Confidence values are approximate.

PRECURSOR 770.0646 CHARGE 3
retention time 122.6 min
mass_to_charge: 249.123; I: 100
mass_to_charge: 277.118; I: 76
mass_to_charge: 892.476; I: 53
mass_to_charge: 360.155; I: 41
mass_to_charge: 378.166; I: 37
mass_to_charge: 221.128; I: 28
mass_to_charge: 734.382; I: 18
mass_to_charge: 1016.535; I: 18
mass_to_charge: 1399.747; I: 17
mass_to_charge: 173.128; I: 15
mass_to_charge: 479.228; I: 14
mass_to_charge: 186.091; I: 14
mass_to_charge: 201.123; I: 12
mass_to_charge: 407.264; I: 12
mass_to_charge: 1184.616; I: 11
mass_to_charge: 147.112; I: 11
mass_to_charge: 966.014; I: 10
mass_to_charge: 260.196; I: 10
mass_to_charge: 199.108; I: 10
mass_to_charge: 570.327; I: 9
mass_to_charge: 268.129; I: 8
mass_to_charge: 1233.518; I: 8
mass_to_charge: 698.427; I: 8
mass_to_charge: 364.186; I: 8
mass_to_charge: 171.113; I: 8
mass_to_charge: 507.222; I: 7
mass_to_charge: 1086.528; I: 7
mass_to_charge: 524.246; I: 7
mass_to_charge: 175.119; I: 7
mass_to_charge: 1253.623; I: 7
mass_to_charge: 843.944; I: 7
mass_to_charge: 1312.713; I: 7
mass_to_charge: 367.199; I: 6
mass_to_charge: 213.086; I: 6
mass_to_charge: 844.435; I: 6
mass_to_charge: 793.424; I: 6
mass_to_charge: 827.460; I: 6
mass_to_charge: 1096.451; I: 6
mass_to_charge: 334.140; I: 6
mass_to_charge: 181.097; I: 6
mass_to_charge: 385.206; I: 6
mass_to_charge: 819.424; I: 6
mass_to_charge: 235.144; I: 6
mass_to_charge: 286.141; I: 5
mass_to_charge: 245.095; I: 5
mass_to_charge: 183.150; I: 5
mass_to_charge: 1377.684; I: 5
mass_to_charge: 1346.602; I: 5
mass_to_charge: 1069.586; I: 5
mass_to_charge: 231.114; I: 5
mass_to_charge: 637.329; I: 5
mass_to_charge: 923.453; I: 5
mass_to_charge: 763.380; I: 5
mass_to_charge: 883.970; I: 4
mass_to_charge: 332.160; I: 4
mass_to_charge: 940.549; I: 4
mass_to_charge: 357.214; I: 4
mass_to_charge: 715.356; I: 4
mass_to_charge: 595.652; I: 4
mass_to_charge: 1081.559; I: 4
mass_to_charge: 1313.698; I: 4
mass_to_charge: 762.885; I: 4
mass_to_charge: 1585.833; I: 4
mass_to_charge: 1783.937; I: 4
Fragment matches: y1 +K = 147.112; y2 +I = 260.196; y3 +F = 407.264; y4 +Y = 570.327; y5 +K = 698.427; y6 +E = 827.460; y7 +L = 940.549; y8 +E = 1069.586; y9 +D = 1184.616; y10 +K = 1312.713; y11 +S = 1399.747; y13 +SV = 1585.833; y13^2+ = 793.424; y14^2+ +T = 843.944; y15 +P = 1783.937; y15^2+ = 892.476; y16^2+ +F = 966.014; y17^2+ +T = 1016.535; b2 +FE = 277.118; b3 +T = 378.166; y15-NH3^2+ = 883.970; b3-H2O = 360.155; b4-H2O = 507.222; a2 = 249.123; int(PT-CO) = 171.113; int(PT-H2O) = 181.097; int(PT) = 199.108; int(PTS-H2O) = 268.129; int(PTS) = 286.141; int(PTSV) = 385.206
First choice: FETFPTSVSKDELEKYFIK
Estimated confidence: very strong, 99%
Competing matches: none
Molecular formula: C109H162N22O33; Mass error: +1.9 ppm; Share of listed intensity explained: 67%; Bond coverage: 16 of 18; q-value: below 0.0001; Observed mass: 2307.172 Da

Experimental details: The sample was prepared from Rattus norvegicus. Liver homogenized in sodium deoxycholate buffer, reduced/alkylated (TCEP, chloroacetamide), trypsin digested, SDB-RPS StageTip cleanup; nanoLC C18 120 min gradient, Q Exactive HF-X DDA top20 HCD positive mode; MaxQuant LFQ. Recorded for this sample: strain: Sprague-Dawley; material: liver; treatment: disulfiram; dose: 100 mg/kg body weight; medium: standard diet; time: 12 weeks. The proteins were cleaved with trypsin. Method used for fragmentation: HCD.